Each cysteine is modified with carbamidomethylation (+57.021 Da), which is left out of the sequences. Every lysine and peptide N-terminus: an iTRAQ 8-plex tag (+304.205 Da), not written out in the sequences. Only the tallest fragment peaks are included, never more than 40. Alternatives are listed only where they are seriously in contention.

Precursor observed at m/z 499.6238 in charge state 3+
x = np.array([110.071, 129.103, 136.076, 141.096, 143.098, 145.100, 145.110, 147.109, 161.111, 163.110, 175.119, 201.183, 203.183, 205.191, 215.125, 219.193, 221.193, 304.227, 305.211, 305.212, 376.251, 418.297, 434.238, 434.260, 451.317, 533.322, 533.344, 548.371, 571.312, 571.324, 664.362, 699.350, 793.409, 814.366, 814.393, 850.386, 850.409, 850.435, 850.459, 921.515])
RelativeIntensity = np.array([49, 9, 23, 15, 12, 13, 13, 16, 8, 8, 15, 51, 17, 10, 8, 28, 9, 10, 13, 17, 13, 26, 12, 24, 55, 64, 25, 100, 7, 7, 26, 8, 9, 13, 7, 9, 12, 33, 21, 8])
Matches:
1) LDMEGVPK: confident
Modified residues: only the fixed ones
Molecular formula: C52[13C]14H113N15[15N]2O19S
Theoretical neutral mass: 1495.8530 Da
Intensity explained: 40%
Bond coverage: 7 of 7
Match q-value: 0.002
Measured neutral mass: 1495.850 Da
Annotated peaks: 548.371 (y2); 533.322 (b2); 451.317 (y1); 850.435 (b5); 664.362 (b3); 418.297 (b1); 305.212 (whole tag); 793.409 (b4)

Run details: The biological source of the sample is Arachis hypogaea. Sample details: run type: fraction series; material: shell; extract: high-pH reversed-phase peptide fraction; itraq channels: mixed treatment conditions. Enzymatic digestion was performed using trypsin. Data were collected on TripleTOF 5600.